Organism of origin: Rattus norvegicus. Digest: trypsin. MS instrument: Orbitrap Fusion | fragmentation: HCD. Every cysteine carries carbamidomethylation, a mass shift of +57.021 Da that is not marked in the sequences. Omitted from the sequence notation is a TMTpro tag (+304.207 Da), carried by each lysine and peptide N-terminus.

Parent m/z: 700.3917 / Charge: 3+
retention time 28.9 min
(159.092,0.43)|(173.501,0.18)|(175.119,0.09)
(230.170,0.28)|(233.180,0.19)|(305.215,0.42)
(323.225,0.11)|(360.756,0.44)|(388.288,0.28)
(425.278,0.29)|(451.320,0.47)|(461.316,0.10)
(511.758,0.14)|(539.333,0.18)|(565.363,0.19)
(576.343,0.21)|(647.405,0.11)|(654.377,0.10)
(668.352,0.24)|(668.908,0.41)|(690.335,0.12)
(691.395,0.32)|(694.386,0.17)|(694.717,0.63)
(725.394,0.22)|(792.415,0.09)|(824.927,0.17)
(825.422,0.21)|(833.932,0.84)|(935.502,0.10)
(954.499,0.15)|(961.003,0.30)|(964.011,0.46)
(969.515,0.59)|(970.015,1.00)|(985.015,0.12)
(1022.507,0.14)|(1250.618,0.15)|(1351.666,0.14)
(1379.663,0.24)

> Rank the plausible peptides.
RDSETEVEELRK - 99%

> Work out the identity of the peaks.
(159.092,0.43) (unknown)|(173.501,0.18) (unknown)|(175.119,0.09) (unknown)
(230.170,0.28) (unknown)|(233.180,0.19) (unknown)|(305.215,0.42) (intact tag)
(323.225,0.11) (unknown)|(360.756,0.44) (y3^2)|(388.288,0.28) (unknown)
(425.278,0.29) (y4^2)|(451.320,0.47) (y1)|(461.316,0.10) (b1)
(511.758,0.14) (b6^2)|(539.333,0.18) (y6^2)|(565.363,0.19) (unknown)
(576.343,0.21) (b2)|(647.405,0.11) (unknown)|(654.377,0.10) (y8^2)
(668.352,0.24) (unknown)|(668.908,0.41) (unknown)|(690.335,0.12) (b9^2)
(691.395,0.32) (unknown)|(694.386,0.17) (prec-H2O^3)|(694.717,0.63) (prec-NH3^3)
(725.394,0.22) (unknown)|(792.415,0.09) (b4)|(824.927,0.17) (b11^2)
(825.422,0.21) (b11^2 M+1)|(833.932,0.84) (unknown)|(935.502,0.10) (unknown)
(954.499,0.15) (unknown)|(961.003,0.30) (unknown)|(964.011,0.46) (unknown)
(969.515,0.59) (unknown)|(970.015,1.00) (unknown)|(985.015,0.12) (unknown)
(1022.507,0.14) (b6)|(1250.618,0.15) (b8)|(1351.666,0.14) (a9)
(1379.663,0.24) (b9)

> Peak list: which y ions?
y1, y3, y4, y6 and y8.

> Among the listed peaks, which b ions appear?
b1, b2, b4, b6, b8, b9 and b11.

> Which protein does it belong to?
Oxidation resistance protein 1 (Oxr1, Q4V8B0), residues 486 to 497.